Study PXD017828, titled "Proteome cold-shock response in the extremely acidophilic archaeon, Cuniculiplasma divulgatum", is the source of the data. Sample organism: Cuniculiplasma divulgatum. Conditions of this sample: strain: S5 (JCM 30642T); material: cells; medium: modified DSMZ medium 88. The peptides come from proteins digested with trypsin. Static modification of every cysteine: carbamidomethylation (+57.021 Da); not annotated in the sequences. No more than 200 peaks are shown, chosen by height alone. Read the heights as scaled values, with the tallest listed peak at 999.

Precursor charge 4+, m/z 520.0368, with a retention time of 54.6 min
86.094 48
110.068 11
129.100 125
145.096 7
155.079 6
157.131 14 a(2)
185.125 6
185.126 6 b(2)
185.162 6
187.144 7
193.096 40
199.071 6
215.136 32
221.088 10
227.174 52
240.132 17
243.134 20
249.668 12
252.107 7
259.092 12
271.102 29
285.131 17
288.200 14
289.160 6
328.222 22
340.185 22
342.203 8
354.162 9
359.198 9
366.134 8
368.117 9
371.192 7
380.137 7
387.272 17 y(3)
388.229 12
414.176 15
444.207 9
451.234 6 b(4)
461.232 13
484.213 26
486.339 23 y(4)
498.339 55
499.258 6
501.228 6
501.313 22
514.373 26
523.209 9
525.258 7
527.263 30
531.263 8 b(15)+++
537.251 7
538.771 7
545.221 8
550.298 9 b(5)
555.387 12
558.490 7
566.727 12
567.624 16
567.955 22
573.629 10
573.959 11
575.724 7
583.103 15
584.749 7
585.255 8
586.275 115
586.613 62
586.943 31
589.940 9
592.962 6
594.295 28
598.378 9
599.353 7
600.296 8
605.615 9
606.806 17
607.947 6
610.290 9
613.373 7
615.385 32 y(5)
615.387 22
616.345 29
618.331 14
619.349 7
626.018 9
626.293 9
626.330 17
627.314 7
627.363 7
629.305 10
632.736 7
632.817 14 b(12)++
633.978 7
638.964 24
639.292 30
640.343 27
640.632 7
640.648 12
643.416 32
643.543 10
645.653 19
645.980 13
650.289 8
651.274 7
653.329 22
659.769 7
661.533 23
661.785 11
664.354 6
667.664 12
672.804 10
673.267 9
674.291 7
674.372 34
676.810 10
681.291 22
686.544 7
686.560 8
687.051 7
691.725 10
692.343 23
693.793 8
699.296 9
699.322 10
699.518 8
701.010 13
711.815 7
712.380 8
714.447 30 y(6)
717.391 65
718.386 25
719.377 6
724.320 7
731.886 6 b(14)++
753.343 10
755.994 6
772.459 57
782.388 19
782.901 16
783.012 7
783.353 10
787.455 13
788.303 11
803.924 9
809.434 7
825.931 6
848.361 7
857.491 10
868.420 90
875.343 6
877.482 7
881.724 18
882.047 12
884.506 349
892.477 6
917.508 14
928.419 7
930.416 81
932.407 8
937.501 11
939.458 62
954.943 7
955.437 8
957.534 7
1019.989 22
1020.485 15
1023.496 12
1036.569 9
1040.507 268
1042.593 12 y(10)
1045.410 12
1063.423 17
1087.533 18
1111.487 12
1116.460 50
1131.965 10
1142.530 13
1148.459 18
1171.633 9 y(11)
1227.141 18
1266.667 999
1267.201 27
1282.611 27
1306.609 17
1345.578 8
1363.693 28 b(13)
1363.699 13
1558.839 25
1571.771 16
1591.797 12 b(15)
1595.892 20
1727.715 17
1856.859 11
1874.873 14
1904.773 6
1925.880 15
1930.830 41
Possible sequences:
1. IAEHVVKEEGGDVVEVLVR [high]
Precursor mass error: -1.6 ppm; Bonds covered: 10 of 18; Protein: S-adenosylmethionine synthetase (CPM_0006, A0A1N5RYP3)